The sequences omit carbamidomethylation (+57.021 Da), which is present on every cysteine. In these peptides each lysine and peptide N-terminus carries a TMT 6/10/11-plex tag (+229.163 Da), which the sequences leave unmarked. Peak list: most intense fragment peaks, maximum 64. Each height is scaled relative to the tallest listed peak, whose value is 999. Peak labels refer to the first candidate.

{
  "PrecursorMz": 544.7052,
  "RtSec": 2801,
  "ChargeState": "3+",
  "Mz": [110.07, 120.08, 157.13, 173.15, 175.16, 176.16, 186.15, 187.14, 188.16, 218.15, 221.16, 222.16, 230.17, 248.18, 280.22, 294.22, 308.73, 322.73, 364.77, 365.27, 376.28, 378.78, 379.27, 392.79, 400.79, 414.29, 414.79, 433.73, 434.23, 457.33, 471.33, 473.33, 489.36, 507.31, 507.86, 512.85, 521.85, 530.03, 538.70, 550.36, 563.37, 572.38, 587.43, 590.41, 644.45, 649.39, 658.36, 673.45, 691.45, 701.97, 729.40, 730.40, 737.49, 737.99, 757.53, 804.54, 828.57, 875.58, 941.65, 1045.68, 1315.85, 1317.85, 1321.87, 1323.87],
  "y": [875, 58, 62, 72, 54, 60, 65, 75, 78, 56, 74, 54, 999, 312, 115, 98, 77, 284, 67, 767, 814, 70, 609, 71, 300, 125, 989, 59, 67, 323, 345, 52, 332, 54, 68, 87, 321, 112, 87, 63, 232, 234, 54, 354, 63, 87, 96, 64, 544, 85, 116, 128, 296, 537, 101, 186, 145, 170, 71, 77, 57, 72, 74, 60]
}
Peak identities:
  230.17 cleaved tag
  294.22 b1 2+
  322.73 b2 2+
  376.28 y1
  379.27 b3 2+
  414.79 b4 2+
  471.33 b5 2+
  489.36 y2
  512.85 b6-H2O 2+
  521.85 b6 2+
  538.70 precursor-H2O 3+
  563.37 b7-H2O 2+
  572.38 b7 2+
  587.43 b1
  590.41 y3
  644.45 b2
  673.45 y4-H2O
  691.45 y4
  757.53 b3
  804.54 y5
  828.57 b4
  875.58 y6
  941.65 b5
  1045.68 y8
Likeliest peptide: KGIAITTIK
Match probability: 0.99
Modifications: only the fixed ones; Elemental formula: C67[13C]12H141N14[15N]3O18; Monoisotopic mass: 1631.0954 Da; Error: -1.0 ppm; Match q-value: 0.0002; From protein: Scinderin like b (scinlb, A0A669DXB4); Organism: Oreochromis niloticus

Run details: The sample under study is from Oreochromis niloticus niloticus. Nile tilapia were infected with a virulent Streptococcus agalactiae strain (HN016) or its attenuated passage-derived strain (YM001), alongside uninfected controls, to study how the pathogen causes acute meningitis. Host tissues were analysed by TMT-labelled quantitative proteomics with high-pH peptide fractionation. Recorded for this sample: fraction: 10. Digestion enzyme: trypsin. Precursors were fragmented using HCD; instrument: Q Exactive.